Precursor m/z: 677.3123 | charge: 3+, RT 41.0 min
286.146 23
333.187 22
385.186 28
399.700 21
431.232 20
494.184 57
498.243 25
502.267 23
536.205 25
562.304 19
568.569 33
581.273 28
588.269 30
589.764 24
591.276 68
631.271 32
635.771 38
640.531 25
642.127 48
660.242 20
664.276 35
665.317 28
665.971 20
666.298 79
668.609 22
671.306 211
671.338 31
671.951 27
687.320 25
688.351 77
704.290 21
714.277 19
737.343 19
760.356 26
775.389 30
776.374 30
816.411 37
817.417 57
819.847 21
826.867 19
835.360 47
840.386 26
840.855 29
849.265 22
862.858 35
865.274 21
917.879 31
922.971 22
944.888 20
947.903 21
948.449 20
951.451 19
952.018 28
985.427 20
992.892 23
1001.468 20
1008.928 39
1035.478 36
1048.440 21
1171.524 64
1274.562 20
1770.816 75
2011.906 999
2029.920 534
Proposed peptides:
- QMGGHFVTHSLNEDGSWK (confidence 90%)
Modified residues: none
Calculated monoisotopic mass: 2028.9112 Da
Precursor error: +1.9 ppm
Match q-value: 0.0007
Observed mass: 2028.915 Da
Fragment assignments:
286.146 23 unassigned
333.187 22 y2
385.186 28 unassigned
399.700 21 unassigned
431.232 20 unassigned
494.184 57 b5-17
498.243 25 unassigned
502.267 23 unassigned
536.205 25 unassigned
562.304 19 unassigned
568.569 33 unassigned
581.273 28 unassigned
588.269 30 unassigned
589.764 24 b11-17^2
591.276 68 unassigned
631.271 32 unassigned
635.771 38 unassigned
640.531 25 unassigned
642.127 48 unassigned
660.242 20 unassigned
664.276 35 unassigned
665.317 28 unassigned
665.971 20 unassigned
666.298 79 unassigned
668.609 22 unassigned
671.306 211 prec-18^3
671.338 31 unassigned
671.951 27 unassigned
687.320 25 unassigned
688.351 77 unassigned
704.290 21 y6-17
714.277 19 unassigned
737.343 19 unassigned
760.356 26 y13^2
775.389 30 unassigned
776.374 30 unassigned
816.411 37 unassigned
817.417 57 unassigned
819.847 21 unassigned
826.867 19 unassigned
835.360 47 y7
840.386 26 b8-18
840.855 29 b16-17^2
849.265 22 unassigned
862.858 35 unassigned
865.274 21 unassigned
917.879 31 unassigned
922.971 22 unassigned
944.888 20 unassigned
947.903 21 unassigned
948.449 20 y8
951.451 19 y17^2
952.018 28 unassigned
985.427 20 unassigned
992.892 23 unassigned
1001.468 20 unassigned
1008.928 39 unassigned
1035.478 36 y9
1048.440 21 unassigned
1171.524 64 unassigned
1274.562 20 unassigned
1770.816 75 y16
2011.906 999 unassigned
2029.920 534 prec

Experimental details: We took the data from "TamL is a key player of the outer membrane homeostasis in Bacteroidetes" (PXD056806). Biological source: Flavobacterium johnsoniae. Conditions of this sample: medium: CYE medium. The protease used was trypsin. Instrument | timsTOF Pro.